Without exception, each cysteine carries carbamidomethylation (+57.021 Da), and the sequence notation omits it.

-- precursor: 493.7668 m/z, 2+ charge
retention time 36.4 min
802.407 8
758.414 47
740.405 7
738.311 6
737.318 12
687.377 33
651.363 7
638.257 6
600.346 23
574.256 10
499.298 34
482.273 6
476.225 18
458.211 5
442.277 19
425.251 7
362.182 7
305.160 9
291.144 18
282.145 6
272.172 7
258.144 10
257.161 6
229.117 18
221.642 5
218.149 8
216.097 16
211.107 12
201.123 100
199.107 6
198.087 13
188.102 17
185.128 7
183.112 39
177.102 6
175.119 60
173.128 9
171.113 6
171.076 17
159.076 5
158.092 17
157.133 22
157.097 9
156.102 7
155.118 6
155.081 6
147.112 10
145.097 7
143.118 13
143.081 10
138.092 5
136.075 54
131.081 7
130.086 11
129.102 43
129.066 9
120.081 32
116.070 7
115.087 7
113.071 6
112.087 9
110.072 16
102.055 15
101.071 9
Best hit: EVASTGPGIR - 99%
Calculated monoisotopic mass: 985.5193 Da
Precursor mass error: -0.2 ppm
Explained intensity: 46%
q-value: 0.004
Neutral mass: 985.519 Da
Specificity: one end was not made by the enzyme
Residues whose order the peaks leave open: E1-V2, P7-I9
Labelled peaks: {"a1+": 102.055, "R-NH3 immonium": 112.087, "internal AS-CO": 131.081, "internal VA-CO": 143.118, "internal GP": 155.081, "y1-NH3+": 158.092, "internal AS": 159.076, "internal VA": 171.113, "y1+": 175.119, "a2+": 201.123, "b2-H2O+": 211.107, "b2+": 229.117, "internal VAS": 258.144, "b3-H2O+": 282.145, "y4-NH3+": 425.251, "y4+": 442.277, "y5-NH3+": 482.273, "y5+": 499.298, "y6+": 600.346, "y7+": 687.377, "y8-H2O+": 740.405, "y8+": 758.414}

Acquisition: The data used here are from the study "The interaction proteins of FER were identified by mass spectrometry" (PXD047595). The sample was sourced from Arabidopsis thaliana. Bead-bound IP proteins denatured in GdmCl, filter-aided (10 kDa) trypsin digestion, C18 StageTip desalting; nano-LC C18 90 min gradient on Q Exactive Plus, top-20 DDA HCD. The enzyme used for digestion was trypsin. For these measurements the instrument was Q Exactive Plus and fragmentation was done by HCD.